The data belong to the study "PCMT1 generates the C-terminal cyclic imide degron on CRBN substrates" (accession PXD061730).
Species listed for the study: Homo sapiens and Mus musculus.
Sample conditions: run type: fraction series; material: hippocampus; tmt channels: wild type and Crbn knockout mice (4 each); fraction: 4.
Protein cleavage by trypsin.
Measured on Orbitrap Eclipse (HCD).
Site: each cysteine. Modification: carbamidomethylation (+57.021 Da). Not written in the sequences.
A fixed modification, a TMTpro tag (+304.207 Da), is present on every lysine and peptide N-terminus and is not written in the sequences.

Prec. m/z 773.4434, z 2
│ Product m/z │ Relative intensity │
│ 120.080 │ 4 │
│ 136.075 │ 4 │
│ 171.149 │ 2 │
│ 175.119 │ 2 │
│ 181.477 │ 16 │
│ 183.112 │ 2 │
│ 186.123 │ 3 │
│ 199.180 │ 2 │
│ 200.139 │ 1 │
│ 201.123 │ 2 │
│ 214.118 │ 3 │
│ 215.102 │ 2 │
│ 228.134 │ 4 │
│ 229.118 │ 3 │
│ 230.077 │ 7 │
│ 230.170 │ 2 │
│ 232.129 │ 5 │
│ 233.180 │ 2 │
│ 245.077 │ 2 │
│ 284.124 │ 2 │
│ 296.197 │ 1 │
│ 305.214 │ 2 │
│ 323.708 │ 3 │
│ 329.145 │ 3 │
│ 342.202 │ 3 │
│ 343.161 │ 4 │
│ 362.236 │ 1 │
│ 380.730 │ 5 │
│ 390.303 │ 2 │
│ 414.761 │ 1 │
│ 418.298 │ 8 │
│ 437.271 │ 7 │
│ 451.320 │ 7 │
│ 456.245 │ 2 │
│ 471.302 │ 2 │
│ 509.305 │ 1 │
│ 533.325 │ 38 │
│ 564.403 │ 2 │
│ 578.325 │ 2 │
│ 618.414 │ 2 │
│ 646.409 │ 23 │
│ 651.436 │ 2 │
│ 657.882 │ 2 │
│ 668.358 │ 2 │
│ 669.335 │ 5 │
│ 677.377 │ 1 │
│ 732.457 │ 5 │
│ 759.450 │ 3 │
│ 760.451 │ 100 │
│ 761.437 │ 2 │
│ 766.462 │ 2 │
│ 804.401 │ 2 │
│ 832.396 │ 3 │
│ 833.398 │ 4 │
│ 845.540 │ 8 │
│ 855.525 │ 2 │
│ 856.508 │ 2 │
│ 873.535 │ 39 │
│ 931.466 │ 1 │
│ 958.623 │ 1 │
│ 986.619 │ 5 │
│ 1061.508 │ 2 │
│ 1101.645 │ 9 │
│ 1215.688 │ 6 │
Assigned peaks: y2 at 232.129; b1 at 418.298; b2 at 533.325; b3 at 646.409; b4 at 760.451; b5 at 873.535; b6 at 986.619; b7 at 1101.645; b8 at 1215.688; y2-H2O at 214.118; y2-NH3 at 215.102; b5-H2O at 855.525; b5-NH3 at 856.508; a1 at 390.303; a3 at 618.414; a4 at 732.457; a5 at 845.540; a6 at 958.623; internal-IN-CO at 200.139; internal-DI-CO at 201.123; internal-IN at 228.134; internal-DI at 229.118; internal-DN at 230.077; internal-DNV at 329.145; internal-LLD at 342.202; internal-DIN at 343.161; internal-DINL at 456.245; tag ion at 305.214
Putative peptide: LDINLLDNVVN, very high
Modified residues: only the fixed ones
Calculated mass: 1544.8735 Da
Mass error: -0.8 ppm
Intensity explained: 74%
Precursor neutral mass: 1544.872 Da
Peptide ends: one end was not made by the enzyme